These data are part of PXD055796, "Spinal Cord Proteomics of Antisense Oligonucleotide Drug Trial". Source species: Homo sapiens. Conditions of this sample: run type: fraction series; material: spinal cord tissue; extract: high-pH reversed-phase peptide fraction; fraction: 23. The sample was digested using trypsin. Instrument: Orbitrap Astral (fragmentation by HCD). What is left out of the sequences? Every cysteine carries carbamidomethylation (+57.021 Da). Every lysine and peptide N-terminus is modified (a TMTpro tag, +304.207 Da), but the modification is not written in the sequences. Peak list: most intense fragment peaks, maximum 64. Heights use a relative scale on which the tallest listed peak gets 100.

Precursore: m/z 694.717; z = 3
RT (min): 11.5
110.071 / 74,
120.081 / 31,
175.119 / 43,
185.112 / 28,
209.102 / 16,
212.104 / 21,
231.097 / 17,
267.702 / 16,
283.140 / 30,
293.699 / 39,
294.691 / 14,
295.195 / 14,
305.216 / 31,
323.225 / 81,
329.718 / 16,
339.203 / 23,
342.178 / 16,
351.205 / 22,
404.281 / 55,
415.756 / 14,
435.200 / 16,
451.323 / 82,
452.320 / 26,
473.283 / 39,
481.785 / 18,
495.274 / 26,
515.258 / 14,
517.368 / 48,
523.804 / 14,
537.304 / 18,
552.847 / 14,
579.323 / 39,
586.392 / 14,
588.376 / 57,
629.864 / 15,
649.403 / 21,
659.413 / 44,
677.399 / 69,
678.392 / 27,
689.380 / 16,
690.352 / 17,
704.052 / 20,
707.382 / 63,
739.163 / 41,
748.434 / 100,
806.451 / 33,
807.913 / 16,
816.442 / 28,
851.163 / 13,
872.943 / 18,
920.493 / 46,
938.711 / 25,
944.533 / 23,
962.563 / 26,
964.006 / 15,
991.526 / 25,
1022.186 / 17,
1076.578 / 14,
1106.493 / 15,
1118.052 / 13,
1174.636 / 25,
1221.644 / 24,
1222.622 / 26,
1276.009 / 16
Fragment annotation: {"175.119": "y1+", "579.323": "y5+", "707.382": "y6+", "806.451": "y7+", "920.493": "y8+", "991.526": "y9+", "404.281": "b1+", "517.368": "b2+", "677.399": "b3+", "748.434": "b4+", "962.563": "b6+", "690.352": "y6-NH3+", "649.403": "a3+", "342.178": "internal NVQ", "305.216": "whole tag"}
Likeliest peptide: VLCALTEANVQYAAVR
Reliability: 0.99
Calculated mass: 2081.1264 Da
Explained intensity: 34%
Bonds covered: 11 of 15
Protein's organism: Homo sapiens
Precursor neutral mass: 2081.129 Da